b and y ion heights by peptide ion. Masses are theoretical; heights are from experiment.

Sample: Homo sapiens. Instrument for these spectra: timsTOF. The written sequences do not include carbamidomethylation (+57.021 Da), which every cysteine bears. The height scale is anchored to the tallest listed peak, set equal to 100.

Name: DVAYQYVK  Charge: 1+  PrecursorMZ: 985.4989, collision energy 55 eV
Mz 409.245 Int 100 (y3)
Mz 449.203 Int 65 (b4)
Mz 537.303 Int 82 (y4)
Mz 577.262 Int 50 (b5)
Mz 700.366 Int 40 (y5)
Mz 740.325 Int 51 (b6)
Mz 771.404 Int 61 (y6)
Mz 839.393 Int 37 (b7)
Mz 870.472 Int 43 (y7)

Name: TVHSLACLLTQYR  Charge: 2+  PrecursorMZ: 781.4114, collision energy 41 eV
Mz 338.182 Int 55 (y2)
Mz 425.214 Int 100 (b4)
Mz 466.241 Int 41 (y3)
Mz 538.298 Int 36 (b5)
Mz 567.289 Int 43 (y4)
Mz 609.336 Int 27 (b6)
Mz 680.373 Int 35 (y5)
Mz 769.366 Int 37 (b7)
Mz 793.457 Int 43 (y6)
Mz 882.450 Int 5 (b8)
Mz 953.487 Int 76 (y7)
Mz 995.534 Int 32 (b9)
Mz 1024.524 Int 57 (y8)
Mz 1137.609 Int 58 (y9)
Mz 1224.641 Int 31 (y10)
Mz 1361.699 Int 31 (y11)

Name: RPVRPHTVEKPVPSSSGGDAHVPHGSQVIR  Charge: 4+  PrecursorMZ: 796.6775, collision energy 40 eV
Mz 600.852 Int 40 (b10++)
Mz 659.383 Int 47 (y6)
Mz 796.442 Int 36 (y7)
Mz 893.495 Int 100 (y8)
Mz 992.503 Int 28 (y20++)
Mz 992.522 Int 34 (b19++)
Mz 1056.551 Int 33 (y21++)

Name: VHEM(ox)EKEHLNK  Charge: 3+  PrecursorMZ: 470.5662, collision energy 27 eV
Mz 261.156 Int 55 (y2)
Mz 366.177 Int 30 (b3)
Mz 374.240 Int 87 (y3)
Mz 384.722 Int 36 (y6++)
Mz 449.243 Int 70 (y7++)
Mz 511.299 Int 36 (y4)
Mz 518.729 Int 60 (b8++)
Mz 575.271 Int 30 (b9++)
Mz 587.282 Int 44 (y9++)
Mz 632.293 Int 40 (b10++)
Mz 640.341 Int 14 (y5)
Mz 655.812 Int 100 (y10++)
Mz 768.436 Int 6 (y6)
Mz 897.479 Int 31 (y7)

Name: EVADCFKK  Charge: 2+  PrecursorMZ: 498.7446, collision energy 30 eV
Mz 275.208 Int 78 (y2)
Mz 415.182 Int 57 (b4)
Mz 422.276 Int 100 (y3)
Mz 582.307 Int 90 (y4)
Mz 697.334 Int 31 (y5)
Mz 722.281 Int 19 (b6)
Mz 768.371 Int 77 (y6)
Mz 867.439 Int 66 (y7)

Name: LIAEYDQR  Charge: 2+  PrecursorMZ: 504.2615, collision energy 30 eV
Mz 298.213 Int 41 (b3)
Mz 303.178 Int 69 (y2)
Mz 418.204 Int 55 (y3)
Mz 581.268 Int 43 (y4)
Mz 710.310 Int 100 (y5)
Mz 781.348 Int 75 (y6)
Mz 894.432 Int 33 (y7)

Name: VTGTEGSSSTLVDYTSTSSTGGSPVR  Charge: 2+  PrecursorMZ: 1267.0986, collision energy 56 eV
Mz 515.294 Int 38 (y5)
Mz 572.315 Int 52 (y6)
Mz 673.363 Int 100 (y7)
Mz 719.321 Int 19 (b8)
Mz 760.395 Int 53 (y8)
Mz 847.427 Int 16 (y9)
Mz 948.474 Int 24 (y10)
Mz 1020.484 Int 52 (b11)
Mz 1035.506 Int 50 (y11)
Mz 1119.553 Int 7 (b12)
Mz 1136.554 Int 38 (y12)

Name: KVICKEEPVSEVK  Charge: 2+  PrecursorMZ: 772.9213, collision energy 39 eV
Mz 501.285 Int 83 (b4)
Mz 629.380 Int 40 (b5)
Mz 658.377 Int 49 (y6)
Mz 787.420 Int 68 (y7)
Mz 887.466 Int 33 (b7)
Mz 916.462 Int 100 (y8)
Mz 1044.557 Int 41 (y9)
Mz 1083.587 Int 29 (b9)
Mz 1170.619 Int 29 (b10)
Mz 1416.740 Int 51 (y12)

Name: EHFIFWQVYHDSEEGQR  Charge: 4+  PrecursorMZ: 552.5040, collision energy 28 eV
Mz 267.109 Int 26 (b2)
Mz 360.199 Int 23 (y3)
Mz 414.177 Int 62 (b3)
Mz 479.205 Int 75 (y8++)
Mz 489.242 Int 38 (y4)
Mz 527.261 Int 74 (b4)
Mz 560.736 Int 61 (y9++)
Mz 610.271 Int 57 (y10++)
Mz 618.284 Int 100 (y5)
Mz 674.300 Int 63 (y11++)
Mz 674.330 Int 49 (b5)
Mz 705.316 Int 10 (y6)
Mz 767.339 Int 75 (y12++)
Mz 820.343 Int 86 (y7)
Mz 859.884 Int 67 (b13++)
Mz 957.402 Int 66 (y8)

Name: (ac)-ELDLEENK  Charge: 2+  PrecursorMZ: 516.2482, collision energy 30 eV
Mz 261.156 Int 32 (y2)
Mz 390.198 Int 22 (y3)
Mz 400.171 Int 47 (b3)
Mz 513.255 Int 18 (b4)
Mz 519.241 Int 35 (y4)
Mz 642.298 Int 61 (b5)
Mz 747.352 Int 100 (y6)
Mz 771.341 Int 45 (b6)
Mz 860.436 Int 50 (y7)

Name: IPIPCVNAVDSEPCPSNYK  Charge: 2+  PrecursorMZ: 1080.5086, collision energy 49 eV
Mz 324.228 Int 94 (b3)
Mz 581.312 Int 64 (b5)
Mz 680.380 Int 38 (b6)
Mz 865.387 Int 68 (y7)
Mz 1081.462 Int 100 (y9)
Mz 1196.489 Int 61 (y10)

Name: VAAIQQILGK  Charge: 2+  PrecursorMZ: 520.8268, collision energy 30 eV
Mz 242.150 Int 65 (b3)
Mz 317.218 Int 47 (y3)
Mz 355.234 Int 56 (b4)
Mz 430.302 Int 47 (y4)
Mz 483.293 Int 31 (b5)
Mz 558.361 Int 17 (y5)
Mz 611.351 Int 17 (b6)
Mz 686.420 Int 23 (y6)
Mz 799.504 Int 39 (y7)
Mz 870.541 Int 100 (y8)
Mz 941.578 Int 35 (y9)

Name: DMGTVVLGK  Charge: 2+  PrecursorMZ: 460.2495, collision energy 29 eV
Mz 317.218 Int 84 (y3)
Mz 405.144 Int 55 (b4)
Mz 416.287 Int 100 (y4)
Mz 515.355 Int 75 (y5)
Mz 616.403 Int 59 (y6)
Mz 673.424 Int 69 (y7)